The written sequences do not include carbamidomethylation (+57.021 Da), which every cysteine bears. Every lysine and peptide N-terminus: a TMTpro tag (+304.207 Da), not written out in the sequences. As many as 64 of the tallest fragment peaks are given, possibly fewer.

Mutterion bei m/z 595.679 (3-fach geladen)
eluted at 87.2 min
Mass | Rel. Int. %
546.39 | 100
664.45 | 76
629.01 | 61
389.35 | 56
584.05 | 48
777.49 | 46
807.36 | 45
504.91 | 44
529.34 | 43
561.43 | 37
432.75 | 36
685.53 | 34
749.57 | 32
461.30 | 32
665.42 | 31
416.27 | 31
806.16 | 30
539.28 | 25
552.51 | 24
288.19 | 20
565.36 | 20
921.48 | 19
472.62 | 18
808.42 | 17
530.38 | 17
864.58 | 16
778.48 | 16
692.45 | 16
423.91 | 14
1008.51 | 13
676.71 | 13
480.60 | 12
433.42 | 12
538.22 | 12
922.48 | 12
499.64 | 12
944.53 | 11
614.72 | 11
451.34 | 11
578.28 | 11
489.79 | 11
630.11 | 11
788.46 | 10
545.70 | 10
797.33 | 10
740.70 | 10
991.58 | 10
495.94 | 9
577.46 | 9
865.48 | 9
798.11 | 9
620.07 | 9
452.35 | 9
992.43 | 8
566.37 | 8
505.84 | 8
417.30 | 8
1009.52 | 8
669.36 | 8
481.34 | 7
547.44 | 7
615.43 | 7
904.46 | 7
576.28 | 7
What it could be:
1. FIVLSNN(+0.98)YLQIR, probable
Elemental formula: C77[13C]7H134N18[15N]2O22
Monoisotopic mass: 1784.0157 Da
Bond coverage: 10 of 11
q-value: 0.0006
From protein: Neural cell adhesion molecule 1 (NCAM1, P13591)
Residues: 166-177
Observed mass: 1784.015 Da
Residues the ladder does not order: F1-I2
Assignments:
664.45: b3
629.01: b8 2+
777.49: b4
807.36: y6
504.91: y8 2+
529.34: y4
561.43: y9 2+
685.53: b9 2+
749.57: b10 2+
461.30: y7 2+
665.42: b3 13C
416.27: y3
806.16: b11 2+
288.19: y2
565.36: b2
921.48: y7
808.42: y6 13C
530.38: y4 13C
864.58: b5
778.48: b4 13C
692.45: y5
1008.51: y8
922.48: y7 13C
489.79: b6 2+
495.94: y8-H2O 2+
865.48: b5 13C
620.07: b8-H2O 2+
566.37: b2 13C
417.30: y3 13C
1009.52: y8 13C
904.46: y7-NH3

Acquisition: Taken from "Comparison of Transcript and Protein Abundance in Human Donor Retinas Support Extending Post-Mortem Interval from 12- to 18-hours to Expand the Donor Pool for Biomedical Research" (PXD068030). The sample material stems from Homo sapiens. The sample: material: retina (macular punch inferior to fovea); mixed in multiplex: post-mortem interval 12 h and 18 h, 7 donors; fraction: high pH fraction 32% acetonitrile. The peptides come from proteins digested with trypsin. The mass spectrometer used was Orbitrap Eclipse, with CID as the fragmentation method. Fragment m/z values are accurate only to about 0.5.